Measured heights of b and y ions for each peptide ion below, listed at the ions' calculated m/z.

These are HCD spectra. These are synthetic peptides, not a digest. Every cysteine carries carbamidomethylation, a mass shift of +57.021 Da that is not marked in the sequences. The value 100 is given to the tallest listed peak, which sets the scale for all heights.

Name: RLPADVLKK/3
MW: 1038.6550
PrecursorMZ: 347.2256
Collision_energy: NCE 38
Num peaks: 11
147.113 17 y1
184.126 2 b3²⁺
270.192 100 b2
275.208 17 y2
367.245 1 b3
388.292 10 y3
438.282 14 b4
487.360 2 y4
553.309 37 b5
602.387 1 y5
652.378 2 b6

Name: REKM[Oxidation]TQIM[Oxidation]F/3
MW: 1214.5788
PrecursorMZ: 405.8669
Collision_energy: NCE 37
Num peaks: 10
166.086 100 y1
286.151 50 b2
313.122 9 y2
331.668 12 b5²⁺
395.697 54 b6²⁺
414.246 64 b3
452.239 12 b7²⁺
561.281 15 b4
662.329 6 b5
790.388 23 b6

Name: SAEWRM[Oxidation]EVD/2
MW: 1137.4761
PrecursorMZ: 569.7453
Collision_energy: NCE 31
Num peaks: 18
134.045 21 y1
159.076 100 b2
233.113 21 y2
288.119 30 b3
389.171 6 b6²⁺
453.692 32 b7²⁺
474.198 2 b4
490.711 1 y7²⁺
503.227 6 b8²⁺
509.191 1 y4
630.299 12 b5
665.292 28 y5
777.335 11 b6
851.372 57 y6
906.377 80 b7
980.414 47 y7
1005.446 7 b8
1051.451 1 y8

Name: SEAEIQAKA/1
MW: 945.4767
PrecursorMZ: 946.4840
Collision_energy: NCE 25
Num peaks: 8
417.162 65 b4
417.246 54 y4
530.246 31 b5
530.330 32 y5
658.304 43 b6
729.341 100 b7
730.409 25 y7
857.436 27 b8

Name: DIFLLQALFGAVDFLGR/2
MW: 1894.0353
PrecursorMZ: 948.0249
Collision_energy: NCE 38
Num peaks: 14
175.119 51 y1
229.118 70 b2
232.140 7 y2
376.187 100 b3
489.271 28 b4
492.293 63 y4
607.320 9 y5
777.425 8 y7
834.447 58 y8
981.515 58 y9
1094.599 31 y10
1165.636 38 y11
1293.695 23 y12
1406.779 11 y13

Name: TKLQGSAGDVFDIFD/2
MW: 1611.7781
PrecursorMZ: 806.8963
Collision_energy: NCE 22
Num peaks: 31
134.045 1 y1
230.150 10 b2
281.113 100 y2
343.234 3 b3
394.197 10 y3
429.719 1 b9²⁺
471.293 9 b4
479.254 3 b10²⁺
509.224 5 y4
528.314 2 b5
552.788 2 b11²⁺
610.301 68 b12²⁺
615.346 5 b6
656.293 8 y5
666.843 65 b13²⁺
686.383 6 b7
740.378 32 b14²⁺
743.405 2 b8
755.361 3 y6
756.372 1 y14²⁺
858.432 6 b9
927.409 2 y8
957.500 13 b10
998.447 1 y9
1085.479 1 y10
1104.568 12 b11
1142.500 4 y11
1219.595 26 b12
1270.559 1 y12
1332.679 43 b13
1383.643 2 y13

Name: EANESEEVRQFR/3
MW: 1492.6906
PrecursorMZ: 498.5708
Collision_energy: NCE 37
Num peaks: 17
175.119 22 y1
201.087 5 b2
303.677 8 y4²⁺
315.130 2 b3
322.187 8 y2
353.211 54 y5²⁺
417.733 30 y6²⁺
450.246 15 y3
482.254 36 y7²⁺
525.770 100 y8²⁺
590.291 45 y9²⁺
647.313 49 y10²⁺
682.831 14 y11²⁺
705.415 1 y5
834.458 1 y6
1050.533 1 y8
1172.518 1 b10

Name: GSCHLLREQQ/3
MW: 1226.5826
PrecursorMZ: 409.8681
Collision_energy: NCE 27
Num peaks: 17
145.061 36 b2
147.076 41 y1
305.091 2 b3
412.713 29 b7²⁺
442.150 21 b4
462.257 21 y7²⁺
477.235 44 b8²⁺
541.264 100 b9²⁺
542.272 59 y8²⁺
555.234 24 b5
560.279 24 y4
585.788 9 y9²⁺
668.318 8 b6
673.363 21 y5
786.447 27 y6
824.420 2 b7
953.462 10 b8

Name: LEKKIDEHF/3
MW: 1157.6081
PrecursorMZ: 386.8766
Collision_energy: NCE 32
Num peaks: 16
166.086 70 y1
243.134 18 b2
303.145 98 y2
306.708 2 b5²⁺
371.229 3 b3
394.701 20 y6²⁺
432.188 42 y3
458.748 51 y7²⁺
497.272 10 b8²⁺
499.324 15 b4
523.269 35 y8²⁺
547.215 85 y4
660.299 94 y5
727.435 2 b6
788.394 100 y6
856.477 3 b7

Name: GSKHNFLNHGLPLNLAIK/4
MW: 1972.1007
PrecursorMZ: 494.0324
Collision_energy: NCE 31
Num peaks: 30
147.113 31 y1
205.611 2 b4²⁺
222.663 2 y4²⁺
260.197 17 y2
262.632 2 b5²⁺
273.156 2 b3
279.684 2 y5²⁺
331.234 21 y3
336.167 3 b6²⁺
345.842 37 b9³⁺
364.849 61 b10³⁺
384.753 49 y7²⁺
402.544 23 b11³⁺
410.215 3 b4
434.895 5 b12³⁺
444.318 19 y4
449.730 4 b8²⁺
510.604 3 b14³⁺
518.260 10 b9²⁺
524.258 6 b5
546.770 97 b10²⁺
558.361 37 y5
603.312 100 b11²⁺
610.356 4 y16³⁺
651.839 8 b12²⁺
671.445 12 y6
708.381 13 b13²⁺
765.402 24 b14²⁺
768.498 58 y7
1205.617 3 b11